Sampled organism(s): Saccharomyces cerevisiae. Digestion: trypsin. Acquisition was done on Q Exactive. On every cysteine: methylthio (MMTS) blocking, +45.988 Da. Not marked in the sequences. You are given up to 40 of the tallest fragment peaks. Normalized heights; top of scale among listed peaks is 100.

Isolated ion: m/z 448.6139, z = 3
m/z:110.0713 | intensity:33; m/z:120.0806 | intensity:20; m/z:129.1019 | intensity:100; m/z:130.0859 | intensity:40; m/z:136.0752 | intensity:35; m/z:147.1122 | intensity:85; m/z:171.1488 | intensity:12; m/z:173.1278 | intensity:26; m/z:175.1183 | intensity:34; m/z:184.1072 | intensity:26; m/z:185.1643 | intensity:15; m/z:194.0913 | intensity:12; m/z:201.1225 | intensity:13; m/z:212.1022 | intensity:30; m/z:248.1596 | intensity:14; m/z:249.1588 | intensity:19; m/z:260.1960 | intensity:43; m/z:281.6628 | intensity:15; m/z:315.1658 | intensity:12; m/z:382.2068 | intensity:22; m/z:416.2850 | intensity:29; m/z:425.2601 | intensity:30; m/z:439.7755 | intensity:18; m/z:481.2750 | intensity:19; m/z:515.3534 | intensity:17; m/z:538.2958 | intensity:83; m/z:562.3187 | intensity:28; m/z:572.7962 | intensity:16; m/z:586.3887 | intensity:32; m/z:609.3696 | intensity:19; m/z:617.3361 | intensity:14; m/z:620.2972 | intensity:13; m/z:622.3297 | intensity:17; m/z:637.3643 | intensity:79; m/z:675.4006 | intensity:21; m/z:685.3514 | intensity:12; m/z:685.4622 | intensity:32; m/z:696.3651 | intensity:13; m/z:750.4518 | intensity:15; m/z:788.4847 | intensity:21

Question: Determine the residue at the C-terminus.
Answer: That is arginine (R).

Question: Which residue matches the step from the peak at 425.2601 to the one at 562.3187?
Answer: Difference 137.0586, in line with histidine (H) (residue mass 137.0589).

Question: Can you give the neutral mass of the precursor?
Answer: (m/z − 1.00728) × 3 = 1342.820 Da.

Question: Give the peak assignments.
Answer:
  175.1183 y1 +R
  425.2601 y3 +HI
  562.3187 y4 +H
  281.6628 y4^2
  675.4006 y5 +L
  788.4847 y6 +L
  110.0713 imm(H)

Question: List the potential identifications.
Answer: KLNSILLHHIR 0.99

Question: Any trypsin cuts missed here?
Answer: 1 found, after K1.